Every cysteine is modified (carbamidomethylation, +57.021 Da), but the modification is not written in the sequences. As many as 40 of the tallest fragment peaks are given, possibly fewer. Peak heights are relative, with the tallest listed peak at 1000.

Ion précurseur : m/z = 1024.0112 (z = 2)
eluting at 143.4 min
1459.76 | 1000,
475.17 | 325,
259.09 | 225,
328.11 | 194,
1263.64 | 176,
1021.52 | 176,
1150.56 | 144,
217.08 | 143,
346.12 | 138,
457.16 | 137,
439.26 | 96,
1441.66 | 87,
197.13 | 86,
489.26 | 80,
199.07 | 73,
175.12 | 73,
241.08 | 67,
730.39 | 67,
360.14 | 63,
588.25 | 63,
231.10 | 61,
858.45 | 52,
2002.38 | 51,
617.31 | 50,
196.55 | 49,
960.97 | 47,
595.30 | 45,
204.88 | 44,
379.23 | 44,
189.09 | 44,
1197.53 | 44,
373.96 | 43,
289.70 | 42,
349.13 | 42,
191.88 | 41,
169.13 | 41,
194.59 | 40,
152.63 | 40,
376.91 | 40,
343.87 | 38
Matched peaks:
175.12	y1+
489.26	y3+
617.31	y4+
730.39	y5+
858.45	y6+
1021.52	y7+
1150.56	y8+
1263.64	y9+
1459.76	y11+
217.08	b2+
346.12	b3+
475.17	b4+
588.25	b5+
199.07	b2-H2O+
328.11	b3-H2O+
457.16	b4-H2O+
189.09	a2+
169.13	internal-PV-CO
197.13	internal-PV
231.10	internal-TE
241.08	internal-EE-H2O
259.09	internal-EE
360.14	internal-TEE
439.26	internal-EIPV
Peptide call: DTEEIPVLEYQLQQWR
Conf.: 99%
Other contenders: none
Explained intensity: 83% | Bonds covered: 12 of 15 | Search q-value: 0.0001 | Observed mass: 2046.008 Da | Residues whose order the peaks leave open: D1-T2, P6-V7, Q14-W15

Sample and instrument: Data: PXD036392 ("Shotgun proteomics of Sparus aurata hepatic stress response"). Organism of origin: Sparus aurata. Sample conditions: material: liver; trial: net handling; time: 45 days. Digested with trypsin. MS used: Q Exactive.